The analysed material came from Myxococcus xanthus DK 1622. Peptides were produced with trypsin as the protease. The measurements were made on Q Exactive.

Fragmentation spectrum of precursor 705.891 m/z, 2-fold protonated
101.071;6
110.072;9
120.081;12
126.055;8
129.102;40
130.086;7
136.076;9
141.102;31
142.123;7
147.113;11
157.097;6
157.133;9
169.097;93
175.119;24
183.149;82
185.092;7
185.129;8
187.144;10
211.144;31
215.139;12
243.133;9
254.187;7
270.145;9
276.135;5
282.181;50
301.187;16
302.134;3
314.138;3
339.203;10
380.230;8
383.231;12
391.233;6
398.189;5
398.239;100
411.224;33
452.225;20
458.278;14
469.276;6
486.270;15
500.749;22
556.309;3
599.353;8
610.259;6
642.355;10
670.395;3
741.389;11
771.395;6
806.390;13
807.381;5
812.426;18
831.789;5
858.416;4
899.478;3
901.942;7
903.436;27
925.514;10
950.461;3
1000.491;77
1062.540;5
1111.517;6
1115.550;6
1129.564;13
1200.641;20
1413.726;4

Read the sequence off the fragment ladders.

The uncharged mass of the precursor at m/z 705.891 (2+) is 1409.767 Da.

Here is the y series, read from the C-terminus and starting from water plus a proton (19.018):
y1 147.113: +128.095 = K
y3 301.187: +154.074 = a gap consistent with G + P
y4 398.239: +97.052 = P
y5 469.276: +71.037 = A
y6 556.309: +87.033 = S
y8 741.389: +185.080 = a gap consistent with A + N, or G + Q
y9 812.426: +71.037 = A
y10 925.514: +113.088 = L/I
y? 1200.641: +275.127 = a gap consistent with F + Q, or K + M(+15.99)
Taking the last y ion from MH+ leaves 210.13 = a gap consistent with L/I + P

b series, N-terminal end first, starting from the mass of a proton (1.007):
b2 211.144: +210.137 = a gap consistent with L/I + P
b3 282.181: +71.037 = A
b4 339.203: +57.022 = G
b5 486.270: +147.067 = F
b6 599.353: +113.083 = L/I
b7 670.395: +71.042 = A

The steps fix <gap 210.137>AGFLA<gap 185.080>SAP<gap 154.074>K, where a mass stands for residues that they leave open. Read L as L or I.

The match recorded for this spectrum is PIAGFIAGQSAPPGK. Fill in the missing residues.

PI weighs 210.137, for the gap of 210.137.
GQ weighs 185.080, for the gap of 185.080.
PG weighs 154.074, for the gap of 154.074.
Whole peptide: calculated 1409.767 Da, measured 1409.767.

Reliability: confident
Marked peaks: y1 +K = 147.113 | y3 +PG = 301.187 | y4 +P = 398.239 | y5 +A = 469.276 | y6 +S = 556.309 | y8 +GQ = 741.389 | y9 +A = 812.426 | y10 +I = 925.514 | y13 +AGF = 1200.641 | b2 +PI = 211.144 | b3 +A = 282.181 | b4 +G = 339.203 | b5 +F = 486.270 | b6 +I = 599.353 | b7 +A = 670.395 | y1-H2O = 129.102 | y1-NH3 = 130.086 | y4-H2O = 380.230 | a2 = 183.149 | a3 = 254.187 | a5 = 458.278 | internal AP-CO = 141.102 | internal IA-CO = 157.133 | internal AP = 169.097 | internal IA = 185.129 | internal AGF = 276.135 | imm. Q = 101.071 | imm. F = 120.081